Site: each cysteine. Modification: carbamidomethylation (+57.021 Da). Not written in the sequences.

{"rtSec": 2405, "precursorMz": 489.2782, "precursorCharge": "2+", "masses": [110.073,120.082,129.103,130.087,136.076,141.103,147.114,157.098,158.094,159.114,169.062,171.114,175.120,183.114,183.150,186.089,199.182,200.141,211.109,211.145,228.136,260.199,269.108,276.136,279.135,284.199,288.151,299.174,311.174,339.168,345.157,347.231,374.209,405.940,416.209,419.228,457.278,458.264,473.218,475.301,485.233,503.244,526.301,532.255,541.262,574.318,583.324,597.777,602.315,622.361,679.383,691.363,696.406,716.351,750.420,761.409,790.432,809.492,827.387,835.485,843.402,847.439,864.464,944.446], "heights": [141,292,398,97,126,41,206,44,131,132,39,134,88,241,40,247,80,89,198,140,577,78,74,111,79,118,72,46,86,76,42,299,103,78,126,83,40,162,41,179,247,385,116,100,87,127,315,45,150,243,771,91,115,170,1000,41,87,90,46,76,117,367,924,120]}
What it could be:
  INAGFQSLK: 99%
Molecular formula: C44H72N12O13
Monoisotopic mass: 976.5342 Da
Protein match: Transcription factor AP-4 (TFAP4, Q01664)
Residues: 64-72
Species: Homo sapiens
Precursor neutral mass: 976.542 Da
Peak labels: 147.11 y1, 260.20 y2, 347.23 y3, 622.36 y5, 679.38 y6, 750.42 y7, 864.46 y8, 228.14 b2, 299.17 b3, 129.10 y1-H2O, 130.09 y1-NH3, 457.28 y4-H2O, 458.26 y4-NH3, 847.44 y8-NH3, 211.11 b2-NH3, 339.17 b4-NH3, 200.14 a2, 158.09 internal NA-CO, 186.09 internal NA, 276.14 internal FQ, 120.08 imm F

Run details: The analysed material came from Homo sapiens. The fragments were produced by HCD.